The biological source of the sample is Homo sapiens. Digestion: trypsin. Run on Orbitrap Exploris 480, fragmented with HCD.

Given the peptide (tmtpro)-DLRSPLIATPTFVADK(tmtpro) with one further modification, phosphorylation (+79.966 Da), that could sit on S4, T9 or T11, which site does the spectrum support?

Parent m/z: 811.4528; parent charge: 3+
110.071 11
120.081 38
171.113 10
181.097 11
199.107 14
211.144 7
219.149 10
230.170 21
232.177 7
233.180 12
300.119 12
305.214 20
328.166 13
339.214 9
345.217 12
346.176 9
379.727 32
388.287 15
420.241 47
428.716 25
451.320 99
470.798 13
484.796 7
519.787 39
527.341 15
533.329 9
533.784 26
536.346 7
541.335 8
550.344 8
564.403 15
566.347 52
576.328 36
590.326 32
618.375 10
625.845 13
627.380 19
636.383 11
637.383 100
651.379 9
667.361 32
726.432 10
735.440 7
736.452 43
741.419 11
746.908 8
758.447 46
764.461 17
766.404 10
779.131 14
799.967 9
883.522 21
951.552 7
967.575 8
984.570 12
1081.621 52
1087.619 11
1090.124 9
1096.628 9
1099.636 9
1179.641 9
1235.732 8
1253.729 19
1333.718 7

Checked against b4 2+ at 428.716, b6 2+ at 533.784 and b7 2+ at 590.326: S4 fits, no fit for T9. Modification at S4 explains b6 2+ at 533.784, b7 2+ at 590.326 and y7 at 1081.621; modification at T11 does not. Modification site S4, peptide (tmtpro)-DLRS(ph)PLIATPTFVADK(tmtpro).

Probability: 99%
Marked peaks: y3 = 637.38, y1 = 451.32, y2 = 566.35, y7 = 1081.62, b1 = 420.24, b4-H3PO4 = 758.45, y4 = 736.45, immonium F = 120.08, b9-H2O 2+ = 667.36, b4-H3PO4 2+ = 379.73, b7 2+ = 590.33, b6 2+ = 533.78, b4 2+ = 428.72, y5 = 883.52, tag ion = 305.21, b9-H3PO4 2+ = 627.38, int. TP = 199.11, int. PTF-H2O = 328.17, b8 2+ = 625.85, b3 2+ = 345.22, y6 = 984.57, int. TP-H2O = 181.10, b11-H3PO4 2+ = 726.43, int. VA = 171.11, b2 = 533.33, b12-H3PO4 2+ = 799.97, int. PTF = 346.18, b7 = 1179.64, b7-H3PO4 2+ = 541.34, b9-H2O = 1333.72, int. PL = 211.14, b6-H3PO4 2+ = 484.80